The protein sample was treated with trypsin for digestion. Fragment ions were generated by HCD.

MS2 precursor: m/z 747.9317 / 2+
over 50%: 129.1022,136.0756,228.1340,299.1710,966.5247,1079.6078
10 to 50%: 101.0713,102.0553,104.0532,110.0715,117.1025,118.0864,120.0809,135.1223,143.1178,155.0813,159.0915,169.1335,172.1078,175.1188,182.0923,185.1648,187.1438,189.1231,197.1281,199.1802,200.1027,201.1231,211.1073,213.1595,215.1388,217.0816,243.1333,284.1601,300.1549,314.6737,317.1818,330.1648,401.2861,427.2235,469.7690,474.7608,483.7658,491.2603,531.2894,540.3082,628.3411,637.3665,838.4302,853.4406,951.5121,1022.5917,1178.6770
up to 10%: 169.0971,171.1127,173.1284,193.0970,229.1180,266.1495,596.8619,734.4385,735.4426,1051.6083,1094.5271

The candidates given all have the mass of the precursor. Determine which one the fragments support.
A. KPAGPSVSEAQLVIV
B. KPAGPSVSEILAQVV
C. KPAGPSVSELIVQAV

C (KPAGPSVSELIVQAV).

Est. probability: 0.99
Peaks accounted for:
101.07: Imm-Q
102.06: Imm-E
118.09: y1
171.11: y2-H2O
189.12: y2
266.15: internal PSV-H2O
284.16: internal PSV
299.17: y3-H2O
300.15: y3-NH3
317.18: y3
330.16: internal SEL
427.22: b9 2+
474.76: b10-H2O 2+
483.77: b10 2+
540.31: b11 2+
637.37: b7
853.44: b9
966.52: b10
1051.61: a11
1079.61: b11
1178.68: b12